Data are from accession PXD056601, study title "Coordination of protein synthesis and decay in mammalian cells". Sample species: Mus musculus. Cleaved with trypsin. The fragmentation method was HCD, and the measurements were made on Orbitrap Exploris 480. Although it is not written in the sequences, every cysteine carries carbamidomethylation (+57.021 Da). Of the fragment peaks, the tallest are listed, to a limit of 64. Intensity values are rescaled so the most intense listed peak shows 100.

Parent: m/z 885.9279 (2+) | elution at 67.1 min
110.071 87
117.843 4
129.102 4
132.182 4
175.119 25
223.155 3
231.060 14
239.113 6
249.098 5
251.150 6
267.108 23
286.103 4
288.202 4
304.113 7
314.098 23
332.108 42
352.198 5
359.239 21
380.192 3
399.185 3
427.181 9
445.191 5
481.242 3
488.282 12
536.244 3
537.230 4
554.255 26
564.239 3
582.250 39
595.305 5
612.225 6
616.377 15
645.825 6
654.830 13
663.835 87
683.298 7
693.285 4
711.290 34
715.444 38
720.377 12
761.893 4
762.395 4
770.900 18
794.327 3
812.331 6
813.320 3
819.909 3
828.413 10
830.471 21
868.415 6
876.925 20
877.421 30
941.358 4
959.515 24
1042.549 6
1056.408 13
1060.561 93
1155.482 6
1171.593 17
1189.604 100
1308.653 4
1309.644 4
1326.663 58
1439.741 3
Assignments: y1 +R at 175.119, y2 +I at 288.202, y3 +A at 359.239, y4 +E at 488.282, y5 +K at 616.377, y6 +V at 715.444, y7 +D at 830.471, y8 +E at 959.515, y9 +T at 1060.561, y10 +E at 1189.604, y10++ at 595.305, y11 +H at 1326.663, y11++ at 663.835, y12 +L at 1439.741, y12++ at 720.377, y13++ +T at 770.900, y14++ +D at 828.413, b2 +DD at 231.060, b3 +T at 332.108, b4 +L at 445.191, b5 +H at 582.250, b6 +E at 711.290, b9 +TED at 1056.408, b10 +V at 1155.482, y9-H2O at 1042.549, y10-H2O at 1171.593, y11-H2O at 1308.653, y11-NH3 at 1309.644, y11-H2O++ at 654.830, y13-H2O++ at 761.893, b3-H2O at 314.098, b4-H2O at 427.181, b5-H2O at 564.239, b6-H2O at 693.285, b7-H2O at 794.327, a3 at 304.113, a5 at 554.255, a6 at 683.298, parent-H2O++ at 876.925, parent-NH3++ at 877.421, int(LH-CO) at 223.155, int(HE-CO) at 239.113, int(HE-H2O) at 249.098, int(LH) at 251.150, int(HE) at 267.108, int(TLH) at 352.198, int(LHE) at 380.192, int(TLHE) at 481.242, H immonium at 110.071, y13-H2O++ 13C at 762.395
First choice: DDTLHETEDVKEAIR (99%)
Formula: C73H119N21O30
Intensity explained: 94%
Order not shown by the fragments: none